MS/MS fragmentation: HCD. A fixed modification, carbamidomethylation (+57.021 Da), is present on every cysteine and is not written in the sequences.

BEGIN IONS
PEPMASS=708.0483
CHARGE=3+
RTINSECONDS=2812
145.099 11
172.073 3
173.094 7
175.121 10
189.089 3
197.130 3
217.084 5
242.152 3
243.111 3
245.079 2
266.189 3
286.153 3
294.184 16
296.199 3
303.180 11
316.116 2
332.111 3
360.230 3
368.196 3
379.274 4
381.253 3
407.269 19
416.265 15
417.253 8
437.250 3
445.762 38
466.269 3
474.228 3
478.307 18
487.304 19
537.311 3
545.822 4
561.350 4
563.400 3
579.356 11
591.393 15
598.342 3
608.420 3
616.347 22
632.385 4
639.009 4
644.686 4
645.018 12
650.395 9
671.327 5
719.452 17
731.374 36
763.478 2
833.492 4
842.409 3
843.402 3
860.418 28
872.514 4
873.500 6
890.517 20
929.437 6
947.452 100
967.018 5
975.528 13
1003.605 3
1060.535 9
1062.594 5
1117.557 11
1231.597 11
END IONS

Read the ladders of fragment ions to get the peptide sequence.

The precursor m/z of 708.0483 at charge 3+ translates to a neutral mass of 2121.123 Da.

y series (read from the C-terminus; start 19.018, water plus a proton):
y1 175.121: +156.103 = R
y2 303.180: +128.059 = Q
y3 416.265: +113.085 = L/I
y4 487.304: +71.039 = A
y5 616.347: +129.043 = E
y6 731.374: +115.027 = D
y7 860.418: +129.044 = E
y8 947.452: +87.034 = S
y9 1060.535: +113.083 = L/I
y10 1117.557: +57.022 = G
y11 1231.597: +114.040 = N
From the end of the y ladder to the whole peptide (MH+): 890.53 = an unassigned stretch

b series, read from the N-terminus, beginning at a proton (1.007):
b2 173.094: +172.087 = a gap, perhaps A + T
b 466.269: +293.175 = a gap, perhaps H + R
b 579.356: +113.087 = L/I
b 650.395: +71.039 = A
b 763.478: +113.083 = L/I
b 1062.594: +299.116 = an unassigned stretch

b 763.478 plus y 1231.597 differs from the neutral mass plus two protons by 128.06 = Q

The steps fix <172.087><293.175>LALQNGLSEDEALQR, where a mass stands for residues that they leave open. Mass does not tell L from I, so L stands for either.

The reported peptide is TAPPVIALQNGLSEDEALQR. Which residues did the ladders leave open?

172.087 Da is TA, whose residues add up to 172.085.
293.175 Da is PPV, whose residues add up to 293.174.
Calculated mass 2121.107 Da; observed 2121.123 Da.

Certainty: near certain, 99%
Annotated peaks: 145.099 (a2) | 172.073 (int(NG)) | 173.094 (b2) | 175.121 (y1) | 189.089 (int(SE-CO)) | 197.130 (int(PV)) | 217.084 (int(SE)) | 242.152 (a3) | 243.111 (int(QN)) | 245.079 (int(ED)) | 286.153 (y2-NH3) | 294.184 (int(PPV)) | 303.180 (y2) | 316.116 (int(DEA)) | 332.111 (int(SED)) | 381.253 (int(PVIA)) | 407.269 (int(PPVI)) | 416.265 (y3) | 466.269 (b5) | 474.228 (y8(2+)) | 478.307 (int(PPVIA)) | 487.304 (y4) | 561.350 (b6-H2O) | 579.356 (b6) | 591.393 (int(PPVIAL)) | 598.342 (y5-H2O) | 616.347 (y5) | 632.385 (b7-H2O) | 650.395 (b7) | 671.327 (y12-H2O(2+)) | 731.374 (y6) | 763.478 (b8) | 842.409 (y7-H2O) | 860.418 (y7) | 929.437 (y8-H2O) | 947.452 (y8) | 967.018 (y18-NH3(2+)) | 975.528 (y18(2+)) | 1060.535 (y9) | 1062.594 (b11) | 1117.557 (y10) | 1231.597 (y11)